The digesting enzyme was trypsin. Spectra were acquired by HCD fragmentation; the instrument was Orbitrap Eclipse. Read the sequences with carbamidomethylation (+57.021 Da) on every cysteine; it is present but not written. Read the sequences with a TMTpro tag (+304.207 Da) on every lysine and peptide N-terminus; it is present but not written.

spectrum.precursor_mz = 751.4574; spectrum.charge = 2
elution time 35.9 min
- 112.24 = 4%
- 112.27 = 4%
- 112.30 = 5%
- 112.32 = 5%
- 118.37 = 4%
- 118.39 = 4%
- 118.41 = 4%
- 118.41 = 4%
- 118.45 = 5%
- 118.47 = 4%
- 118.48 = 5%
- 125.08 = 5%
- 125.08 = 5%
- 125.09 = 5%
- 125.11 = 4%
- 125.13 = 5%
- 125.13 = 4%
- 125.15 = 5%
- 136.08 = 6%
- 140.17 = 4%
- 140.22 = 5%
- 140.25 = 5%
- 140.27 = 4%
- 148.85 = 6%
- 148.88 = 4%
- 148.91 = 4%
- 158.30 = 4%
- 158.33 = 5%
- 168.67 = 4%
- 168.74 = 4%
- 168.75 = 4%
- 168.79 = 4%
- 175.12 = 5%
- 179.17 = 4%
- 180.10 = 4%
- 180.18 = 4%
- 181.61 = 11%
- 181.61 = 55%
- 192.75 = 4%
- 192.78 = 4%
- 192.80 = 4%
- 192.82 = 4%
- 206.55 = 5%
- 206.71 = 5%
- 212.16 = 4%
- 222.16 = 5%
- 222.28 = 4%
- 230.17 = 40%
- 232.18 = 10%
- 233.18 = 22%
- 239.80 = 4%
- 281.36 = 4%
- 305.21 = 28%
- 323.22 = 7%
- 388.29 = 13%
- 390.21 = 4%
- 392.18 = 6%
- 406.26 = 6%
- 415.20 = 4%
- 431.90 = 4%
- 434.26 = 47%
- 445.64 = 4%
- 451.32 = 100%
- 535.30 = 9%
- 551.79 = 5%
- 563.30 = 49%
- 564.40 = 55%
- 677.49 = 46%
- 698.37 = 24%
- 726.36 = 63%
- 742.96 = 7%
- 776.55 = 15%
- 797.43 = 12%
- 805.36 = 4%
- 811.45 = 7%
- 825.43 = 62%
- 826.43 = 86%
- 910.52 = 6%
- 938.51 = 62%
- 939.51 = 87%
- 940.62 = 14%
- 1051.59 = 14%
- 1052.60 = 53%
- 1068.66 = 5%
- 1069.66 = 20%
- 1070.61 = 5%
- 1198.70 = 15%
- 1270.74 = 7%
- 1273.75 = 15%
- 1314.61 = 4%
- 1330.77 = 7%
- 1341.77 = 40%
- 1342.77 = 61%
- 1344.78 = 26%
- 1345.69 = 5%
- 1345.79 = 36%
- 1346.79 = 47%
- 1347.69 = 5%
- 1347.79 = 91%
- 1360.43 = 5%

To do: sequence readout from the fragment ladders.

The precursor appears at m/z 751.4574 with charge 2+; its neutral mass is 1500.900 Da.

We read the y series from the C-terminus, starting from water plus a proton (19.018):
y1 451.32: +432.30 = K(+304.21)
y2 564.40: +113.08 = L/I
y3 677.49: +113.09 = L/I
y4 776.55: +99.06 = V
y6 1068.66: +292.11 = perhaps E + Y (order unknown)
From the end of the y ladder to the whole peptide (MH+): 433.25 = E with the terminal +304.21

b series from the N-terminal end, starting value H+ (1.007):
b1 434.26: +433.25 = E with the terminal +304.21
b2 563.30: +129.04 = E
b3 726.36: +163.06 = Y
b4 825.43: +99.07 = V
b5 938.51: +113.08 = L/I
b6 1051.59: +113.08 = L/I
From the final b ion to the full peptide (MH+, water subtracted): 432.31 = K(+304.21)

matched_peptide = EEYVLLK; calculated_mass = 1500.905 Da. Telling L from I takes more than these masses.

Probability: 99%
Labelled peaks: 136.08 = imm. Y, 305.21 = whole tag, 392.18 = int. EYV, 406.26 = a1, 434.26 = b1, 451.32 = y1, 535.30 = a2, 563.30 = b2, 564.40 = y2, 677.49 = y3, 698.37 = a3, 726.36 = b3, 776.55 = y4, 797.43 = a4, 825.43 = b4, 910.52 = a5, 938.51 = b5, 1051.59 = b6, 1068.66 = y6